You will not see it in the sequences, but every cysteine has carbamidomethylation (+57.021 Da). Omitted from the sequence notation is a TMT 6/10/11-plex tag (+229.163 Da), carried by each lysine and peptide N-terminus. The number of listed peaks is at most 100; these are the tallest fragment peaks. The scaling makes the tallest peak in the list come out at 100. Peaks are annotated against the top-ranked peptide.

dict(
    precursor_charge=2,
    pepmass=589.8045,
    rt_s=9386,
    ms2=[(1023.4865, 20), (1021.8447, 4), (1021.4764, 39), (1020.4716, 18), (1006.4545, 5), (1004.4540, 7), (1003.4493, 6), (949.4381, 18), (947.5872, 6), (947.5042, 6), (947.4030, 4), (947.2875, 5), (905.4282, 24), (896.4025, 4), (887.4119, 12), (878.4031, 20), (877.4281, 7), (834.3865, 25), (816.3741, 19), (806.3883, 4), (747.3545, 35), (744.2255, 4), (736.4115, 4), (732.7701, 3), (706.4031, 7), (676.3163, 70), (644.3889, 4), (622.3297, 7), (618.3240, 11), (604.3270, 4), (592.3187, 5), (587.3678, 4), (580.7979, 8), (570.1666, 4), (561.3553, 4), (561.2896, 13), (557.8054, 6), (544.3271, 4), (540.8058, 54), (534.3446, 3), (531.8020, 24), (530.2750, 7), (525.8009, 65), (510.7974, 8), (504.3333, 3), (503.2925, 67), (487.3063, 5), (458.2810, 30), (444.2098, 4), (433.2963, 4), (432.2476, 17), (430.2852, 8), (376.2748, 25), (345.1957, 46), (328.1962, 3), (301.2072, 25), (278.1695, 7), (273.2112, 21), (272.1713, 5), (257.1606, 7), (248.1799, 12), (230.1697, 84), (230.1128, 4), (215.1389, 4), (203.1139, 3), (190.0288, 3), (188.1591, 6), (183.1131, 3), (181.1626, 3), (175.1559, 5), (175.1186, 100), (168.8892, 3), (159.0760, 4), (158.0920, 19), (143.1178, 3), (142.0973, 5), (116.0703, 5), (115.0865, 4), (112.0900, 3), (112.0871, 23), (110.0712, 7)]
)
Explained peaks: y(1) +R at 175.1186, y(5) at 503.2925, y(6) +D at 618.3240, y(8) +ME at 878.4031, b(1) +A at 301.2072, b(2) +M at 432.2476, b(3) +E at 561.2896, b(4) +D at 676.3163, b(5) +A at 747.3545, b(6) +S at 834.3865, b(7) +A at 905.4282, y(1)-NH3 at 158.0920, y(2)-NH3 at 257.1606, y(3)-NH3 at 328.1962, b(6)-H2O at 816.3741, b(7)-H2O at 887.4119, a(1) at 273.2112, a(6) at 806.3883, a(7) at 877.4281, precursor-H2O^2 at 580.7979, int AS at 159.0760, int ASA at 230.1128, imm(R-NH3) at 112.0871, cleaved tag at 230.1697
Putative peptide: AMEDASAVR, 99%
Molecular formula: C45[13C]4H84N13[15N]O17S
Calculated monoisotopic mass: 1177.5964 Da
Precursor error: -1.7 ppm
Backbone bonds with an ion: 8 of 8
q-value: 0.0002
From protein: Translin-associated factor X-interacting protein 1 N-terminal domain-containing protein (CHLRE_10g441900v5, A0A2K3DAK4)
Species: Chlamydomonas reinhardtii
Precursor neutral mass: 1177.594 Da

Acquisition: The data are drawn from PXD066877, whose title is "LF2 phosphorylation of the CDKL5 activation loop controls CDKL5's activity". The sample originates from Chlamydomonas reinhardtii. The study asks how the kinase CDKL5 (LF5) is activated by LF2 and how its loss changes cilia in Chlamydomonas. Purified flagella from wild type and lf5 mutant cells, along with CDKL5 mutant and rescued strains, were compared by TMT-labelled proteomics and phosphoproteomics. Each run holds a TMT mix of several strains. Conditions of this sample: method: TMT 6-plex, Q Exactive Plus. Digestion: trypsin. These are HCD spectra.